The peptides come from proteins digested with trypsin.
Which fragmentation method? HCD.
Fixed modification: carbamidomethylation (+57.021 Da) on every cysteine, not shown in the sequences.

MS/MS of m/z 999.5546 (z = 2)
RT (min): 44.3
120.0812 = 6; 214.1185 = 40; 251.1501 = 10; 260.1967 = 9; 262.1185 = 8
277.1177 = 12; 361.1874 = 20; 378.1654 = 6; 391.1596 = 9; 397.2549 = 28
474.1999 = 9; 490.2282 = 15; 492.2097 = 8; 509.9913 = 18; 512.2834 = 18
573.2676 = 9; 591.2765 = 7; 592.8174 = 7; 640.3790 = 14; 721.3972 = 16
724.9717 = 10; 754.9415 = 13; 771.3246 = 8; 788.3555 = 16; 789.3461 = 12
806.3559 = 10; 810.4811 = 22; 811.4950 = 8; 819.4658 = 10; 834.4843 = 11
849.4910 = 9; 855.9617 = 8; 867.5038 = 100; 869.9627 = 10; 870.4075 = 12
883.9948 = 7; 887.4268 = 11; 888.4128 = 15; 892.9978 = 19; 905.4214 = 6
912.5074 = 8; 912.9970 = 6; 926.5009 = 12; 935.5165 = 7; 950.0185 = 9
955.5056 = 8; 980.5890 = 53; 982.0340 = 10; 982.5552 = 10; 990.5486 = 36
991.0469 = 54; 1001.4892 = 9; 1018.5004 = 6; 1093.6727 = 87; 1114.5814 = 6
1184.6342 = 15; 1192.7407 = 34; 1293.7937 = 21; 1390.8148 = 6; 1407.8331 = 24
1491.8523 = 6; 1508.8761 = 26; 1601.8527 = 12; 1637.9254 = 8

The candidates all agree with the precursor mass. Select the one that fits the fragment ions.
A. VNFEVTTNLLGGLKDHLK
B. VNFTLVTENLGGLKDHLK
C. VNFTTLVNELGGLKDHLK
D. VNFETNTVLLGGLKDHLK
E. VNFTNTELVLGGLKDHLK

VNFETNTVLLGGLKDHLK, candidate D. How many b and y ions match? 22 for A, 17 for B, 17 for C, 24 for D and 19 for E.

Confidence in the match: 99%
Assigned peaks: {"867.5038": "y8", "1093.6727": "y10", "991.0469": "precursor-NH3^2", "980.5890": "y9", "214.1185": "b2", "990.5486": "precursor-H2O^2", "1192.7407": "y11", "397.2549": "y3", "1508.8761": "y14", "1407.8331": "y13", "810.4811": "y7", "1293.7937": "y12", "361.1874": "b3", "892.9978": "y16^2", "512.2834": "y4", "788.3555": "b7-H2O", "888.4128": "b8-NH3", "490.2282": "b4", "640.3790": "y5", "754.9415": "y14^2", "926.5009": "b17^2", "277.1177": "int. FE", "1601.8527": "b15", "789.3461": "b7-NH3", "887.4268": "b8-H2O", "251.1501": "int. HL", "819.4658": "y15^2", "869.9627": "b16^2", "849.4910": "y8-H2O", "950.0185": "y17^2", "391.1596": "int. NFE", "1001.4892": "b9-NH3", "573.2676": "b5-H2O", "260.1967": "y2", "262.1185": "int. NF", "492.2097": "int. NFET", "1637.9254": "y15", "591.2765": "b5", "883.9948": "y16-H2O^2", "378.1654": "int. FET", "120.0812": "imm. F", "1491.8523": "y14-NH3", "1390.8148": "y13-NH3", "1114.5814": "b10-NH3"}